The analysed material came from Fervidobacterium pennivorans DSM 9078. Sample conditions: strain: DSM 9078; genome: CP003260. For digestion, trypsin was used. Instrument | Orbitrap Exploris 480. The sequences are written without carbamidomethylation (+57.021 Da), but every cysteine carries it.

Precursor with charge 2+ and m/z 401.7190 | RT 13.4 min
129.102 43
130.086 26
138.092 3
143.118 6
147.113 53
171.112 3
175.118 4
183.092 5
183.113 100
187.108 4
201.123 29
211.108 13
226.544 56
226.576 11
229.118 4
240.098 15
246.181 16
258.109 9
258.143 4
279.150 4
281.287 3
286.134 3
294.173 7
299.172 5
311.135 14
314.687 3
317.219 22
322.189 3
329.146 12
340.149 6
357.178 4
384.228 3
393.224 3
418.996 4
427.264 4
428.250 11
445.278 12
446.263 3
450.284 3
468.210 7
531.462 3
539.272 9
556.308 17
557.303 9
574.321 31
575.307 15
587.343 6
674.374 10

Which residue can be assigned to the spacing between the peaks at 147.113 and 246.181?
Spacing 99.068 -> valine (V), residue mass 99.068.

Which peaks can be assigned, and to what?
147.113 [y1]; 129.102 [y1-H2O]; 574.321 [y5]; 201.123 [a2]; 130.086 [y1-NH3]; 317.219 [y3]; 556.308 [y5-H2O]; 246.181 [y2]; 240.098 [internal-EQ-H2O]; 311.135 [internal-EQA-H2O]; 211.108 [b2-H2O]; 329.146 [internal-EQA]; 445.278 [y4]; 428.250 [y4-NH3]; 258.109 [internal-EQ]; 468.210 [b4-H2O]; 340.149 [b3-H2O]; 143.118 [internal-AV-CO]; 299.172 [internal-QAV]; 427.264 [y4-H2O]; 279.150 [y5-NH3++]; 229.118 [b2]; 357.178 [internal-VEQ]; 171.112 [internal-AV]

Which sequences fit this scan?
EVEQAVK (confidence 98%)

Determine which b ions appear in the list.
b2.